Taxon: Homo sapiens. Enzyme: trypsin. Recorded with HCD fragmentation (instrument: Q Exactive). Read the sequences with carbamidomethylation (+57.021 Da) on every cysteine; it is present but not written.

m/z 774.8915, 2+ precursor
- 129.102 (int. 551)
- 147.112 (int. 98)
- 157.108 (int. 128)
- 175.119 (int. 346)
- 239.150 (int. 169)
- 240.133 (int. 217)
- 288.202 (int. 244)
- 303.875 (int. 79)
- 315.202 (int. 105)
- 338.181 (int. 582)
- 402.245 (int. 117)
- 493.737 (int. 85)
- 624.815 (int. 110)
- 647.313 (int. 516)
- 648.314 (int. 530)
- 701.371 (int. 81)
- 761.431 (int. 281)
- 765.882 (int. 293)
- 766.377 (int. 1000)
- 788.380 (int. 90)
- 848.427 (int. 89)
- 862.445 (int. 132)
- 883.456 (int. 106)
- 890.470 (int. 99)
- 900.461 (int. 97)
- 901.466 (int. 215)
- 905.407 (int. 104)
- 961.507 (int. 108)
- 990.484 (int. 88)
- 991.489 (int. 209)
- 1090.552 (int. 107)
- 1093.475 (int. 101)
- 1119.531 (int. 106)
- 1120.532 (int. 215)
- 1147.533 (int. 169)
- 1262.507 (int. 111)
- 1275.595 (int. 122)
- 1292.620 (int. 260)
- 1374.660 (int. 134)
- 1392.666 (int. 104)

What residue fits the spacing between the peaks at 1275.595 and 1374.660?
The observed gap, 99.065, agrees with the residue mass of valine (V), 99.068.

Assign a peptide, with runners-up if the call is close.
RQYAEQELEQVR (confidence 0.99)

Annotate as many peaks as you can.
157.108 [y1-H2O] | 175.119 [y1] | 402.245 [y3] | 648.314 [b5] | 765.882 [p-H2O^2] | 766.377 [p-NH3^2] | 883.456 [y7-H2O] | 901.466 [y7] | 905.407 [b7] | 1147.533 [b9] | 1275.595 [b10] | 1374.660 [b11] | 1392.666 [y11]

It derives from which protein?
Stromal interaction molecule 2 (STIM2, Q9P246), residues 318 to 329.

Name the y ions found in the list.
y1, y3, y7 and y11.

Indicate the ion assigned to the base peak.
The ion at m/z 766.377 is p-NH3^2, corresponding to the whole peptide after loss of ammonia.

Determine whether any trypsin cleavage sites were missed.
The number of missed sites is 1: after R1.